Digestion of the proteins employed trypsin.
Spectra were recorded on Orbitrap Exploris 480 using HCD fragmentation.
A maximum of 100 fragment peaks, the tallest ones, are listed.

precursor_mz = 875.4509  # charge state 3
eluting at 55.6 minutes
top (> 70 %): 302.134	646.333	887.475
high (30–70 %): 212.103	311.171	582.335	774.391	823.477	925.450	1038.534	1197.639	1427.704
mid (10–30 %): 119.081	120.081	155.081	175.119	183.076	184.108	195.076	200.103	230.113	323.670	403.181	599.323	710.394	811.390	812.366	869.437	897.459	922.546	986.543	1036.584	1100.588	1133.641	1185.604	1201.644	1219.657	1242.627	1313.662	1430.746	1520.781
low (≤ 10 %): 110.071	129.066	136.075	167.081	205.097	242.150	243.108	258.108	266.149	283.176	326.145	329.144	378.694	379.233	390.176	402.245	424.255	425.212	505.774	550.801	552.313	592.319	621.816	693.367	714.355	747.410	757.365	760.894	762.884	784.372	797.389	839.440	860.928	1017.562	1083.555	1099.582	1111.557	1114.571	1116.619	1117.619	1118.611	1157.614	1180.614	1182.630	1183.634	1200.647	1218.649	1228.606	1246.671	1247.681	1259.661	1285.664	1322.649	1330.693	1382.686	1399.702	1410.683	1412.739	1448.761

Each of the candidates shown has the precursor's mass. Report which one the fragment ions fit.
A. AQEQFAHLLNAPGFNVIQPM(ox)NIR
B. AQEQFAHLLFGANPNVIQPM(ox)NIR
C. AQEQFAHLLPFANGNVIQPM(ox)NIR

Selected: B, AQEQFAHLLFGANPNVIQPM(ox)NIR. Series b and y, matched ions: 17 for A, 24 for B and 17 for C.

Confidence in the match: confident
Peak identities: immonium H = 110.071; immonium F = 120.081; GA internal = 129.066; y1 = 175.119; b2-17 = 183.076; NP-28 internal = 184.108; b2 = 200.103; FG internal = 205.097; NP internal = 212.103; QE-28 internal = 230.113; IQ internal = 242.150; GAN internal = 243.108; QE internal = 258.108; PNV internal = 311.171; y5(2+) = 323.670; NPN internal = 326.145; b3 = 329.144; FGAN internal = 390.176; y3 = 402.245; PNVI internal = 424.255; NPNV internal = 425.212; y9(2+) = 550.801; PNVIQ internal = 552.313; y5-64 = 582.335; y10(2+) = 599.323; b11(2+) = 621.816; y5 = 646.333; y6-64 = 710.394; b13(2+) = 714.355; y6-17 = 757.365; b14(2+) = 762.884; y6 = 774.391; a7 = 784.372; b15-17(2+) = 811.390; b7 = 812.366; y7-64 = 823.477; b16-17(2+) = 860.928; b16(2+) = 869.437; y7 = 887.475; a8 = 897.459; y8-64 = 922.546; b8 = 925.450; y8 = 986.543; y9-64 = 1036.584; b9 = 1038.534; y9-17 = 1083.555; y9 = 1100.588; y10-64 = 1133.641; a10 = 1157.614; y10-17 = 1180.614; b10 = 1185.604; y10 = 1197.639; b11 = 1242.627; y11-64 = 1247.681; a12 = 1285.664; b12 = 1313.662; a13 = 1399.702; b13-17 = 1410.683; b13 = 1427.704